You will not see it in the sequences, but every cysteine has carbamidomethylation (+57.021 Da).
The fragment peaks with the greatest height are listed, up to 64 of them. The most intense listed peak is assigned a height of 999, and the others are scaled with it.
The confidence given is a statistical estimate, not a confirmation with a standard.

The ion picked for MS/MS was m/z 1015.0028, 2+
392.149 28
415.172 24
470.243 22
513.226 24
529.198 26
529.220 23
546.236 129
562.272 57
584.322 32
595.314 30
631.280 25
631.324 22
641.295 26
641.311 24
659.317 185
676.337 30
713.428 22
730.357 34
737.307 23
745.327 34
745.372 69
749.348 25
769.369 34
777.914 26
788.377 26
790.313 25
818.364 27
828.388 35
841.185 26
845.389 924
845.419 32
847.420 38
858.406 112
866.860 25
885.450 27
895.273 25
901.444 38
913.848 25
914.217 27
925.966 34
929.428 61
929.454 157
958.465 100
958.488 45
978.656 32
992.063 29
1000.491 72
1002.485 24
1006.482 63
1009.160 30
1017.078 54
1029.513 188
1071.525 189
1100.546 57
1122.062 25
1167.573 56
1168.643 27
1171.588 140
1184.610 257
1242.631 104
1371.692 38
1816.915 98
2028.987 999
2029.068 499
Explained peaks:
- 562.27: y5
- 845.39: y8 +PGE
- 958.47: y9 +L
- 1029.51: y10 +A
- 1100.55: y11 +A
- 1171.59: y12 +A
- 1242.63: y13 +A
- 777.91: y16++ +AIQ
- 885.45: y18++ +SQ
- 546.24: b6
- 659.32: b7 +I
- 858.41: b9 +QA
- 929.45: b10 +A
- 1000.49: b11 +A
- 1071.53: b12 +A
- 1184.61: b13 +L
- 641.31: b7-H2O
- 769.37: b8-H2O
- 1167.57: b13-NH3
- 631.32: a7
- 1006.48: p-NH3++
- 2028.99: p
ID: GAMSQAIQAAAALPGEGWSGR (99%)
Mods: none; Molecular formula: C86H137N27O28S; Precursor mass error: +3.1 ppm; Explained intensity: 68%; Backbone bonds with an ion: 11 of 20; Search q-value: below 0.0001; Source protein: ATP-dependent helicase, dinG family (CCNA_02118, A0A0H3C881); Taxon: Caulobacter vibrioides; Measured neutral mass: 2027.991 Da; Stretches of unproven order: G1-M3, S4-Q5, P14-E16, G17-R21

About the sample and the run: Sampled organism(s): Caulobacter vibrioides NA1000. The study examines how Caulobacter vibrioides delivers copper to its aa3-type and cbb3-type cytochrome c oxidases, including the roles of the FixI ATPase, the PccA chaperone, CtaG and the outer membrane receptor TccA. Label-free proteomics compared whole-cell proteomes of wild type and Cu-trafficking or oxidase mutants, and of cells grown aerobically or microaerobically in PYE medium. Conditions of this sample: strain: NA1000; material: whole cells. Proteins were subjected to digestion with trypsin. For these measurements the instrument was timsTOF Pro.